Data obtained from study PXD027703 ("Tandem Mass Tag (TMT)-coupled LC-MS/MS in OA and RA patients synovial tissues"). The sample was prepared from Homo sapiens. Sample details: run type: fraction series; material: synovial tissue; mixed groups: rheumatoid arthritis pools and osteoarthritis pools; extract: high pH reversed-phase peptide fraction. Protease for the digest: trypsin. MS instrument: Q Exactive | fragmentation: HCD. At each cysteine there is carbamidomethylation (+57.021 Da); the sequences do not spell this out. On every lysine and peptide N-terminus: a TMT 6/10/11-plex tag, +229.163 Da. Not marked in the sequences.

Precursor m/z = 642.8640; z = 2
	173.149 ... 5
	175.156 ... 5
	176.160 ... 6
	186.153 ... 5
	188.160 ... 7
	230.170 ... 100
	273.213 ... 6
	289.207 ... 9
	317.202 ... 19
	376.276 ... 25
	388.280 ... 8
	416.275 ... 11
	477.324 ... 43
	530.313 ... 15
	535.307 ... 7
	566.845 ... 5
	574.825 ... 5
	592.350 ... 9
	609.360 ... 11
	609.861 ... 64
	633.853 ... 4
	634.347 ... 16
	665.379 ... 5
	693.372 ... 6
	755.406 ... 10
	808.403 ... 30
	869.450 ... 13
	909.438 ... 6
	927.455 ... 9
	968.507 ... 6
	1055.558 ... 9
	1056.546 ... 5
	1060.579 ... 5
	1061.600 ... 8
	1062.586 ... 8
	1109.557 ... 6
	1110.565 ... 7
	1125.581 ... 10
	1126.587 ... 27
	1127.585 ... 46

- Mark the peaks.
  376.276 = y1+ +K | 477.324 = y2+ +T | 592.350 = y3+ +D | 755.406 = y4+ +Y | 869.450 = y5+ +N | 968.507 = y6+ +V | 317.202 = b1+ +S | 416.275 = b2+ +V | 530.313 = b3+ +N | 693.372 = b4+ +Y | 808.403 = b5+ +D | 909.438 = b6+ +T | 289.207 = a1+ | 388.280 = a2+ | 665.379 = a4+ | 633.853 = precursor-H2O++ | 634.347 = precursor-NH3++ | 230.170 = whole tag

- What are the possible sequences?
  SVNYDTK
P(correct): 99%
Runners-up: none